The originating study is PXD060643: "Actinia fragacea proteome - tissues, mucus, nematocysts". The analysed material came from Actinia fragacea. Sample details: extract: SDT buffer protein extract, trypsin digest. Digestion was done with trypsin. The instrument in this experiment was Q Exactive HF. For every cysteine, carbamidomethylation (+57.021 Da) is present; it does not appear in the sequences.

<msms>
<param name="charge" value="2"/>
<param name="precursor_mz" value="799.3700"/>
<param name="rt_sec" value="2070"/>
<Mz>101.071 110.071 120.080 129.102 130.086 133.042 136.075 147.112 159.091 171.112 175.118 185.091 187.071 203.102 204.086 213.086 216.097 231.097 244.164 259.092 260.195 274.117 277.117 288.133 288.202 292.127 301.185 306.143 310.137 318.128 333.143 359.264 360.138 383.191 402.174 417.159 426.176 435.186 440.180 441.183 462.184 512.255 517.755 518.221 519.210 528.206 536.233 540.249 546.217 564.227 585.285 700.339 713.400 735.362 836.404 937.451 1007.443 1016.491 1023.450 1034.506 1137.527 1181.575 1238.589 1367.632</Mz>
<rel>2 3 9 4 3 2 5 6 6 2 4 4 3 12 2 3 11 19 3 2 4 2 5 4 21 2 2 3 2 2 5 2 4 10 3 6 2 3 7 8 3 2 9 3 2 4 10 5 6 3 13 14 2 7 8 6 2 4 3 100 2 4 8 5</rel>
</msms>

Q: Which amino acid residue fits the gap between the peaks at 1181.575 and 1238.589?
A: The gap is 57.014, which matches glycine (G), residue mass 57.021.

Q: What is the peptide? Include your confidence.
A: TEEGFPTTGSSTDLR [99%]

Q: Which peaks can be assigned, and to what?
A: 175.12 is y1 +R | 288.20 is y2 +L | 735.36 is y7 | 836.40 is y8 +T | 937.45 is y9 +T | 1034.51 is y10 +P | 517.76 is y10++ | 1181.58 is y11 +F | 1238.59 is y12 +G | 1367.63 is y13 +E | 231.10 is b2 +TE | 360.14 is b3 +E | 417.16 is b4 +G | 564.23 is b5 +F | 1016.49 is y10-H2O | 213.09 is b2-H2O | 546.22 is b5-H2O | 203.10 is a2 | 536.23 is a5 | 187.07 is int EG | 259.09 is int EE | 120.08 is imm(F)